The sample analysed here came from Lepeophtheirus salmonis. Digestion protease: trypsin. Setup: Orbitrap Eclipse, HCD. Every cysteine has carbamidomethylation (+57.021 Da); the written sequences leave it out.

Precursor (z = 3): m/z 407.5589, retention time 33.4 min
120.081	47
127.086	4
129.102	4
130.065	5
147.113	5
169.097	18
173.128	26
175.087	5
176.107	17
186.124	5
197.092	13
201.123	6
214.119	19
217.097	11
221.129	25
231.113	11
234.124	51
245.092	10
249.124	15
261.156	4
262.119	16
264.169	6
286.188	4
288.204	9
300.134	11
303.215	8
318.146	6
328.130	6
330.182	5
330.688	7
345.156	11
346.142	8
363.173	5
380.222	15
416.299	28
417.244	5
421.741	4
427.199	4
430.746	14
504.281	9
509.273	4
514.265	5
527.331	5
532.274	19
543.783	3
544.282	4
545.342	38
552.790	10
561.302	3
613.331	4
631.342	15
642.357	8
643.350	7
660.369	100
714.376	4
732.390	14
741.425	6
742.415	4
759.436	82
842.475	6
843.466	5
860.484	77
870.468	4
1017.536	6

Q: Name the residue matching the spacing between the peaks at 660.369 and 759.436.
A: The observed gap, 99.067, agrees with the residue mass of valine (V), 99.068.

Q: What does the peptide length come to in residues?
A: 10 amino acid residues.

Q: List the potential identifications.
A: VNFTVDEIRK - confident, 99%

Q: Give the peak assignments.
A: y1 (147.113); y2 (303.215); y3 (416.299); y4 (545.342); y5 (660.369); y5²⁺ (330.688); y6 (759.436); y6²⁺ (380.222); y7 (860.484); y7²⁺ (430.746); y8²⁺ (504.281); b2 (214.119); b5 (561.302); y1-H2O (129.102); y2-NH3 (286.188); y4-H2O (527.331); y4-H2O²⁺ (264.169); y5-H2O (642.357); y6-H2O (741.425); y6-NH3 (742.415); y7-H2O (842.475); y7-NH3 (843.466); y7-H2O²⁺ (421.741); y9-NH3²⁺ (552.790); b2-NH3 (197.092); b5-NH3 (544.282); a2 (186.124); internal-TV-CO (173.128); internal-TV (201.123); internal-FT-CO (221.129); internal-FT-H2O (231.113); internal-NF-CO (234.124); internal-FT (249.124); internal-NF (262.119); internal-DEIR (514.265); imm(F) (120.081)